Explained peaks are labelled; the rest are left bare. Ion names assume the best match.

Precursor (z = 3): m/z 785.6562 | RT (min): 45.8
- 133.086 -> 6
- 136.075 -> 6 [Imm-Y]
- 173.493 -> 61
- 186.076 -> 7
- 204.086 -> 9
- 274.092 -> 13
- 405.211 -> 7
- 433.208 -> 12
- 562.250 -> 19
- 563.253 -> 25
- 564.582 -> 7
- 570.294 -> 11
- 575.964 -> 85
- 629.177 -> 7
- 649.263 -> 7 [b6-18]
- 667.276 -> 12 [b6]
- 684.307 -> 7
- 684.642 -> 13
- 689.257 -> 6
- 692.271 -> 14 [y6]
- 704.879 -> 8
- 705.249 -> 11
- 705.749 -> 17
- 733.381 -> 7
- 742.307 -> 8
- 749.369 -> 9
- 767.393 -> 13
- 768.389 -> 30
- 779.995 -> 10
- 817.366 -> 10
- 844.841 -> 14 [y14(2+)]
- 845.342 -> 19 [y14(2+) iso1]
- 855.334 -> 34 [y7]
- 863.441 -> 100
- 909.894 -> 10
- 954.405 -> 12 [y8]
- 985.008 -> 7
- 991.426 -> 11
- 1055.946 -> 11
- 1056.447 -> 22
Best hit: GDVFTM[Oxidation]PEDEYTVYDDGEEK, probability 60%
Precursor neutral mass: 2353.947 Da

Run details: Cleavage enzyme: trypsin. Spectra were recorded on Orbitrap Fusion using HCD fragmentation.